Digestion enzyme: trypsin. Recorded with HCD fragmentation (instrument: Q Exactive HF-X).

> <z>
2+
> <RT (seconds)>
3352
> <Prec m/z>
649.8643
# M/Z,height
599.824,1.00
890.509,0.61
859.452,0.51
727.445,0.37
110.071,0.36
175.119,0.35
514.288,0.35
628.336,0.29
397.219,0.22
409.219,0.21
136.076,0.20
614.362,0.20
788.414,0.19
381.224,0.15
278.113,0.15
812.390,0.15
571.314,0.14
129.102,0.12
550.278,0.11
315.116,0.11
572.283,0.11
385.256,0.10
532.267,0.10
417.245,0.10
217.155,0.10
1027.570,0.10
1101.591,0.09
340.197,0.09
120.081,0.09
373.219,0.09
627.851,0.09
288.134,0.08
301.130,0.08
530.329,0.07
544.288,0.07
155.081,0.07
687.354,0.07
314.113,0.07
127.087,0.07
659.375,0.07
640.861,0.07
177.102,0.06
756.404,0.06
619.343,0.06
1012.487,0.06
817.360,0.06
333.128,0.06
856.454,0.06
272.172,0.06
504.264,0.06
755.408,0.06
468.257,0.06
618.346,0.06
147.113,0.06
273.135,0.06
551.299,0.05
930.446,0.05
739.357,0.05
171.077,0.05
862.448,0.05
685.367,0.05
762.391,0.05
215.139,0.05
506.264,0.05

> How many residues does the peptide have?
It contains 11 residues.

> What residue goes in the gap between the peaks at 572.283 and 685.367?
The separation is 113.084, consistent with leucine or isoleucine (L/I) at residue mass 113.084.

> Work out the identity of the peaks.
  175.119 y1
  385.256 y3
  614.362 y5
  727.445 y6
  890.509 y7
  1027.570 y8
  514.288 y8^2+
  409.219 b4
  572.283 b5
  685.367 b6
  506.264 b9^2+
  381.224 a4
  544.288 a5
  640.861 precursor-18^2+
  110.071 Imm-H
  136.076 Imm-Y

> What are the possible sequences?
TGLHYLTQPLR
Probability correct: 99%

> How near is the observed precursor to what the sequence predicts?
The theoretical m/z is 649.8644, which gives an error of -0.2 ppm.

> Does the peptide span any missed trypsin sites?
Missed sites: 0.

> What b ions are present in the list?
b4, b5, b6 and b9.